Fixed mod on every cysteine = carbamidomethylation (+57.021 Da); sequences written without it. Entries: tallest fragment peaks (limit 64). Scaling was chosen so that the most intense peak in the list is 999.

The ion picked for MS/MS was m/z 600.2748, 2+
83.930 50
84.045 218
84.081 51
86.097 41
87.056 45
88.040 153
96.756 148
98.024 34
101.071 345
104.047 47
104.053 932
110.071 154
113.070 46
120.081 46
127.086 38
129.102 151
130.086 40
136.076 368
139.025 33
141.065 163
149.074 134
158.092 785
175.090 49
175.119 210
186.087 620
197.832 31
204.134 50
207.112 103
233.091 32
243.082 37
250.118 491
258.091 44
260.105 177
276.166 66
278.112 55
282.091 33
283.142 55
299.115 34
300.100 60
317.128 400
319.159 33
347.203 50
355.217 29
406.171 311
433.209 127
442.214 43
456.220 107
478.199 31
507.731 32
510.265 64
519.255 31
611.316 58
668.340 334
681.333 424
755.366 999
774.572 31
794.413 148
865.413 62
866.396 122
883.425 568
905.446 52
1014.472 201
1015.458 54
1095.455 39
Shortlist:
- NAMQSGTYATR: 99%
Theoretical neutral mass: 1198.5401 Da | Precursor error: -4.2 ppm | Backbone bonds with an ion: 9 of 10 | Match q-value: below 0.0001 | Residues whose order the peaks leave open: N1-A2
Ion assignments: {"y1": 175.119, "y2": 276.166, "y3": 347.203, "y4": 510.265, "y5": 611.316, "y6": 668.340, "y7": 755.366, "y8": 883.425, "y8++": 442.214, "y9": 1014.472, "y9++": 507.731, "b2": 186.087, "b3": 317.128, "y8-H2O": 865.413, "y8-NH3": 866.396, "y8-H2O++": 433.209, "b3-H2O": 299.115, "b3-NH3": 300.100, "a1": 87.056, "a2": 158.092, "MQ internal": 260.105, "imm. Q-NH3": 84.045, "imm. Q": 101.071, "imm. M": 104.053, "imm. Y": 136.076}
Likely interfering peptide: NYQLPQHDGK (2+), giving y2 204.134, b2 278.112, y3 319.159, b3 406.171, y4 456.220, b4 519.255, y6 681.333, y7 794.413

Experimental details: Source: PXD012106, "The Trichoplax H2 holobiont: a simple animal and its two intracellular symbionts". The sample was prepared from Trichoplax sp. H2. Sample conditions: material: whole animals. The protease here was trypsin. Run on Q Exactive, fragmented with HCD.